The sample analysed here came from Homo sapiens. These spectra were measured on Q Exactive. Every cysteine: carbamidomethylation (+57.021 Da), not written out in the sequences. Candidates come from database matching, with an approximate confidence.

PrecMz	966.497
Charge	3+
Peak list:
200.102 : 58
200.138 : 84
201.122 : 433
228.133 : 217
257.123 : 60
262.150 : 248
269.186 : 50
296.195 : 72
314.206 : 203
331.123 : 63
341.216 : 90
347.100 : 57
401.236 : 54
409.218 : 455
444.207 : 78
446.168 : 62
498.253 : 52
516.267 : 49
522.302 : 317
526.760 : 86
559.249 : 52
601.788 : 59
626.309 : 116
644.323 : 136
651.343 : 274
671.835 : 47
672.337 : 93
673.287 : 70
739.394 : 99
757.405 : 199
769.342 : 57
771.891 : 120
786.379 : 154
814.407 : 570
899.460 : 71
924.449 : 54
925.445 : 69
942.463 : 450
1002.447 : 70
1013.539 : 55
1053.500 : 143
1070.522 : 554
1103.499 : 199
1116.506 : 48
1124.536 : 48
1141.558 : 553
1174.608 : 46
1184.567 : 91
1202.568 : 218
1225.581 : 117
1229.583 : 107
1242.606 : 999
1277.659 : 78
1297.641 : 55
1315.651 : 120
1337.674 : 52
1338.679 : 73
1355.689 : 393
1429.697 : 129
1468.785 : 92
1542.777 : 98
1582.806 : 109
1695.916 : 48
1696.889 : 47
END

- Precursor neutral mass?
  2896.469 Da, from (m/z − 1.00728) × 3.

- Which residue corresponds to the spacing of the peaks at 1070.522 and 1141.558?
  The two peaks differ by 71.036; this matches alanine (A), residue mass 71.037.

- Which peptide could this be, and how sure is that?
    SLLSDQLGCEVLNLLTAQQYEIFSR (very strong)

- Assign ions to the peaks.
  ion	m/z
y2	262.150
y3	409.218
y4	522.302
y5	651.343
y7	942.463
y8	1070.522
y9	1141.558
y10	1242.606
y11	1355.689
y12	1468.785
y13	1582.806
b2	201.122
b3	314.206
b4	401.236
b5	516.267
b6	644.323
b7	757.405
b10	1103.499
b11	1202.568
b12	1315.651
b13	1429.697
b14	1542.777
y7-18	924.449
y7-17	925.445
y8-17	1053.500
y8-18^2	526.760
y9-17	1124.536
y10-17	1225.581
y11-18	1337.674
b3-18	296.195
b5-18	498.253
b6-18	626.309
b7-18	739.394
b12-18	1297.641
internal AQ	200.102
internal LN-28	200.138
internal LN	228.133
internal QQ	257.123
internal SDQ	331.123
internal LNL	341.216
internal GCE	347.100
internal LSDQ	444.207
internal GCEV	446.168
y11-18 M+1	1338.679

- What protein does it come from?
  Schlafen family member 11 (SLFN11, Q7Z7L1), residues 563 to 587; number of other genes with the same peptide: 1.